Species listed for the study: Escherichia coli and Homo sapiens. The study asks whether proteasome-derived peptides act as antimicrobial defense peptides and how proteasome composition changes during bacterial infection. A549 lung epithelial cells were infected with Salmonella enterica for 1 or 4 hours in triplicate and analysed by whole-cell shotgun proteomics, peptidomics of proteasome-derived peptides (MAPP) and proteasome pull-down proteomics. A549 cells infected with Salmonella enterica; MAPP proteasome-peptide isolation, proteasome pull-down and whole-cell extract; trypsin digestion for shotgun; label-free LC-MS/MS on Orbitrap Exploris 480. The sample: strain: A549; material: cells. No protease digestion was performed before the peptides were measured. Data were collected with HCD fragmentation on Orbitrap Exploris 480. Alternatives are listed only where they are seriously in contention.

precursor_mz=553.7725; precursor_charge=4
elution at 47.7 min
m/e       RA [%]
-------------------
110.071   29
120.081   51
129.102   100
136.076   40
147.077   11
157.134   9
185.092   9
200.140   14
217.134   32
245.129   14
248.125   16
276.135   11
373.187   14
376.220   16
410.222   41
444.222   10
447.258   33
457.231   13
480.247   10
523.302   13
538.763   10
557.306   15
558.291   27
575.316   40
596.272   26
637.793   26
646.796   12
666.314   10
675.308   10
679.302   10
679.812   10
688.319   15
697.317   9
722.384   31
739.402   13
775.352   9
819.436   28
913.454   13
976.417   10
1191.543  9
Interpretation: SKGIHFQDYDTTPFQAKTQ
Est. probability: 98%
PTMs: none; Chemical formula: C99H146N26O32; Calculated monoisotopic mass: 2211.0596 Da; Error: +0.6 ppm; Matched intensity: 76%; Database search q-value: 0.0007; Species: Homo sapiens
Assigned peaks:
147.077,y1 +Q
248.125,y2 +T
376.220,y3 +K
447.258,y4 +A
575.316,y5 +Q
722.384,y6 +F
819.436,y7 +P
410.222,y7^2+
666.314,y17^3+
523.302,b5
913.454,b8 +FQD
457.231,b8^2+
538.763,b9^2+ +Y
1191.543,b10 +D
596.272,b10^2+
646.796,b11^2+ +T
557.306,y5-18
558.291,y5-17
637.793,b11-18^2+
688.319,b12-18^2+
200.140,internal-AK
217.134,internal-PF-28
245.129,internal-PF
276.135,internal-FQ
373.187,internal-PFQ
444.222,internal-PFQA
110.071,immonium H
120.081,immonium F
136.076,immonium Y